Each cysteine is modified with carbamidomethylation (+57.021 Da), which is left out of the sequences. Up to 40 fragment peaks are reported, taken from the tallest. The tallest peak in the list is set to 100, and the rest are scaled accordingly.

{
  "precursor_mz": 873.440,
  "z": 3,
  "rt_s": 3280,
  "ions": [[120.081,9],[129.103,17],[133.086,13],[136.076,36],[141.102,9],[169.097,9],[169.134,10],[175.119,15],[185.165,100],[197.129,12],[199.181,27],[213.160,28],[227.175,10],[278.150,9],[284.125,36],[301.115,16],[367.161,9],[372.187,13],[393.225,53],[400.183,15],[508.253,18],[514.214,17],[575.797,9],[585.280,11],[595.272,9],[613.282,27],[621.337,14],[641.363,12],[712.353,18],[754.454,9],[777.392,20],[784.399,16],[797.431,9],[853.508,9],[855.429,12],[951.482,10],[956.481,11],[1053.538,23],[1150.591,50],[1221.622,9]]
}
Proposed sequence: [Acetyl]-NAAKVPADTEVVCAPPTAYIDFAR
Probability: 90%
Alternatives: none close
PTMs: acetylation on the N-terminus; Chemical formula: C116H180N30O37S; Calculated mass: 2617.2846 Da; Explained intensity: 47%; Bond coverage: 10 of 23; Taxon: Homo sapiens; Measured neutral mass: 2617.298 Da; Residues the ladder does not order: N1-C13, F22-A23
What each peak is:
imm F	120.081
imm Y	136.076
y(1)	175.119
internal-PAD	284.125
y(3)	393.225
y(4)	508.253
internal-PADTE	514.214
y(10)^2+	575.797
internal-PADTEV	613.282
y(5)	621.337
y(6)	784.399
y(7)	855.429
y(8)	956.481
y(9)	1053.538
y(10)	1150.591
y(11)	1221.622

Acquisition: Organism of origin: Homo sapiens. Precursor fragmentation: HCD.